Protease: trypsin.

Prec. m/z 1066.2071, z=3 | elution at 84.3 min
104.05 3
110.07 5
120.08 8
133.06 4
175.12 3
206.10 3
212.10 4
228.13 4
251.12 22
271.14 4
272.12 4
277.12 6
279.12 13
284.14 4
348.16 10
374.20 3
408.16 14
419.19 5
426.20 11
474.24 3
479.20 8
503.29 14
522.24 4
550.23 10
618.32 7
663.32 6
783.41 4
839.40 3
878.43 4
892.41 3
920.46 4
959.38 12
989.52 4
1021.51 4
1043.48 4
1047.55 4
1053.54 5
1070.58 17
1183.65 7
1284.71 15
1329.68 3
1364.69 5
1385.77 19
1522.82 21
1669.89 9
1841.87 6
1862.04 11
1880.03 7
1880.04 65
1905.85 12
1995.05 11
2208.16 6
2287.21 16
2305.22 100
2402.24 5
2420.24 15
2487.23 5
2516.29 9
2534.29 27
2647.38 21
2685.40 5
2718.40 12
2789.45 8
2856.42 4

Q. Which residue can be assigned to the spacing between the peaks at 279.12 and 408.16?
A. Subtraction gives 129.04, which matches the residue mass of glutamate (E) (129.04).

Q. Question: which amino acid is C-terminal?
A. Arginine (R).

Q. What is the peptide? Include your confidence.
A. MFEAALNDPNVDPLFHTTIEPLLDITNR [0.99]

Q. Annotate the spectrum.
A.
m/z 175.12: y1 +R
m/z 503.29: y4 +ITN
m/z 618.32: y5 +D
m/z 1070.58: y9
m/z 1284.71: y11 +TI
m/z 1385.77: y12 +T
m/z 1522.82: y13 +H
m/z 1669.89: y14 +F
m/z 1880.03: y16 +PL
m/z 1995.05: y17 +D
m/z 1047.55: y18++ +V
m/z 2208.16: y19 +N
m/z 2305.22: y20 +P
m/z 2420.24: y21 +D
m/z 2534.29: y22 +N
m/z 2647.38: y23 +L
m/z 2718.40: y24 +A
m/z 2789.45: y25 +A
m/z 279.12: b2 +MF
m/z 408.16: b3 +E
m/z 479.20: b4 +A
m/z 550.23: b5 +A
m/z 663.32: b6 +L
m/z 989.52: y17-NH3++
m/z 2287.21: y20-H2O
m/z 2402.24: y21-H2O
m/z 2516.29: y22-H2O
m/z 251.12: a2
m/z 522.24: a5
m/z 212.10: internal PN
m/z 228.13: internal LN
m/z 272.12: internal EAA
m/z 419.19: internal FEAA
m/z 426.20: internal DPNV
m/z 104.05: imm(M)
m/z 110.07: imm(H)
m/z 120.08: imm(F)

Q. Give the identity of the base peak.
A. The m/z 2305.22 peak is y20, meaning the last 20 residues (PNVDPLFHTTIEPLLDITNR), charge 1+.

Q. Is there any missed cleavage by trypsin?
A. Zero missed sites.